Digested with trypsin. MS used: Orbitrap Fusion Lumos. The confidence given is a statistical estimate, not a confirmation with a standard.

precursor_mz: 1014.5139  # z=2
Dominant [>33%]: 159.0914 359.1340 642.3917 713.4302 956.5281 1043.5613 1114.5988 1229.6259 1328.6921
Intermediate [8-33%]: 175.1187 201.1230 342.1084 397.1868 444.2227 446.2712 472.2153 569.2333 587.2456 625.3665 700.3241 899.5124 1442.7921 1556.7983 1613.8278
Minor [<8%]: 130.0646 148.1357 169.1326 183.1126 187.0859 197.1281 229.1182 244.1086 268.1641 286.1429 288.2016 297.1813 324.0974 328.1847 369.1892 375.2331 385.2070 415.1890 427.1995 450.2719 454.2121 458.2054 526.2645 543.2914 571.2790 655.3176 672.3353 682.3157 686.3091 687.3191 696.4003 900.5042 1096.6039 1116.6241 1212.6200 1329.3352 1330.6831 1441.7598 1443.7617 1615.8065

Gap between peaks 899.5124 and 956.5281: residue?
Observed 57.0157, residue mass 57.0215, matched to glycine (G).

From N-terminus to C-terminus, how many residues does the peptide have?
It has 19 residues.

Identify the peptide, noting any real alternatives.
EVWGDIVDASGWAPVASIR (very high)

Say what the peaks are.
y1 = 175.1187, y2 = 288.2016, y3 = 375.2331, y4 = 446.2712, y6 = 642.3917, y7 = 713.4302, y8 = 899.5124, y9 = 956.5281, y10 = 1043.5613, y11 = 1114.5988, y12 = 1229.6259, y13 = 1328.6921, y15 = 1556.7983, y16 = 1613.8278, b2 = 229.1182, b4 = 472.2153, b5 = 587.2456, b6 = 700.3241, y6-NH3 = 625.3665, y7-NH3 = 696.4003, b3-H2O = 397.1868, b4-H2O = 454.2121, b5-H2O = 569.2333, b6-H2O = 682.3157, a2 = 201.1230, a4 = 444.2227, a6 = 672.3353, PV-CO internal = 169.1326, PV internal = 197.1281, WG internal = 244.1086, APV internal = 268.1641, DIV internal = 328.1847, WGD internal = 359.1340, GDIV internal = 385.2070, VWGD internal = 458.2054, immonium W = 159.0914

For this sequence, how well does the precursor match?
The calculated m/z is 1014.5129, so the error is +1.0 ppm.

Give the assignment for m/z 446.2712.
The peak at m/z 446.2712 is the ion y4, which here means the last 4 residues (ASIR), charge 1+.

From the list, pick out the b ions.
b2, b4, b5 and b6.